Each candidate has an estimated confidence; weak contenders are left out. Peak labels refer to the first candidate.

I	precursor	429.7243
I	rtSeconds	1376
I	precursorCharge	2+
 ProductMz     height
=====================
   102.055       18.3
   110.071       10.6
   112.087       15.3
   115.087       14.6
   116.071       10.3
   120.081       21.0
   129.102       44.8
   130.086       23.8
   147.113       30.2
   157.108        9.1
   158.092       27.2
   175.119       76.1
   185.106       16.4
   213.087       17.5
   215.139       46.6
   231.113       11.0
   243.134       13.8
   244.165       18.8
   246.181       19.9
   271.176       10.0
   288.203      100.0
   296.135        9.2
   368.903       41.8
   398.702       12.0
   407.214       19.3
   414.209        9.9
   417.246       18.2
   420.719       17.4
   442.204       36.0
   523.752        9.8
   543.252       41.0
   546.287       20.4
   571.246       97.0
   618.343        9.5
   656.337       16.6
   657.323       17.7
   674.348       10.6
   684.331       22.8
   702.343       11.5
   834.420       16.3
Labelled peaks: 175.119 = y1+ +R, 288.203 = y2+ +L, 417.246 = y3+ +E, 442.204 = b4+, 571.246 = b5+ +E, 684.331 = b6+ +L, 157.108 = y1-H2O+, 158.092 = y1-NH3+, 271.176 = y2-NH3+, 296.135 = b3-H2O+, 414.209 = a4+, 543.252 = a5+, 656.337 = a6+, 420.719 = prec-H2O++, 215.139 = int(EL-CO), 243.134 = int(EL), 102.055 = imm E, 112.087 = imm R-NH3
Candidate: AQNQELR (moderate)

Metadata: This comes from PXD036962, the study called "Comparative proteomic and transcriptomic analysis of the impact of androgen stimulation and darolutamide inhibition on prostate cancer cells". The biological material was derived from Homo sapiens. Sample details: strain: VCaP; material: prostate cancer cell line. The enzyme used for digestion was trypsin. Precursors were fragmented using HCD; instrument: Q Exactive Plus.